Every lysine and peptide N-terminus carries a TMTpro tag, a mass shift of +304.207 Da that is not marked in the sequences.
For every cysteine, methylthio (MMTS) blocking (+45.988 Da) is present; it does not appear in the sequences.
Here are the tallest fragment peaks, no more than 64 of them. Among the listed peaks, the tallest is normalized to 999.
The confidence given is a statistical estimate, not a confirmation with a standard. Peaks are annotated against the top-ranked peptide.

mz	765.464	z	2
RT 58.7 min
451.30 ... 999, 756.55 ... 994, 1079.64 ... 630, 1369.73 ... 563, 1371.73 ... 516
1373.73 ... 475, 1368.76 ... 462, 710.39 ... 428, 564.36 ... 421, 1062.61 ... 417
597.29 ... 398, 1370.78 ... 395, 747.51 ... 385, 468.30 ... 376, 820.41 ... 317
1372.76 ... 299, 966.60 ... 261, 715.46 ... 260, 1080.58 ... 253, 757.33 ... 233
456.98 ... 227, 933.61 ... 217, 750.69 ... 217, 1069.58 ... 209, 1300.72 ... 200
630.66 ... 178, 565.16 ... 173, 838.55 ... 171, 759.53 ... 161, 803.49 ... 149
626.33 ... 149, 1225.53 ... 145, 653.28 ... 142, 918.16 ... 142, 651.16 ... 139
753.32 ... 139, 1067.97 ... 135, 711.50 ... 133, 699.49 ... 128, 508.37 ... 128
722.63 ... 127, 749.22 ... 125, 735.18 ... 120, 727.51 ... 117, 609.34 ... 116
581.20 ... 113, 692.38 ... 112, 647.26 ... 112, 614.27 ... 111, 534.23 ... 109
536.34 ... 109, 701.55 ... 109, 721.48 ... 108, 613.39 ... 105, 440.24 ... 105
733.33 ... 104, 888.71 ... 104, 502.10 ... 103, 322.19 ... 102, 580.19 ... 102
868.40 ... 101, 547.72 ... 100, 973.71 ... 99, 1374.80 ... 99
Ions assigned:
451.30 → y_1 +K
564.36 → y_2 +I
820.41 → y_4 +QQ
933.61 → y_5 +L
1062.61 → y_6 +E
468.30 → b_1 +Y
597.29 → b_2 +E
710.39 → b_3 +L
838.55 → b_4 +Q
966.60 → b_5 +Q
1079.64 → b_6 +I
803.49 → y_4-NH3
440.24 → a_1
692.38 → b_3-H2O or y_3
756.55 → prec-H2O^2
711.50 → b_3 M+1
1080.58 → b_6 M+1
Top candidate: YELQQIK
P(correct): 0.90
Alternatives: YEIQQLK (prob. 0.10)
The I/L forms fit the peaks equally well.
Modifications: only the fixed ones; Chemical formula: C58[13C]14H118N12[15N]4O19; Explained intensity: 43%; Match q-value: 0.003; Neutral mass: 1528.913 Da; Stretches of unproven order: none

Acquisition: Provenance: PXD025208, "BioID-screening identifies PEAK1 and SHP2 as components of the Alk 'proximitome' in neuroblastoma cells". The sample material stems from Homo sapiens. Sample details: strain: neuroblastoma cell line expressing inducible ALK-BirA*; material: cells; extract: streptavidin pull-down of biotinylated proteins. Enzymatic digestion was performed using trypsin. The peptide ions were fragmented by CID; the mass spectrometer was Orbitrap Fusion Lumos. The fragment scans are low resolution (about ±0.5 m/z).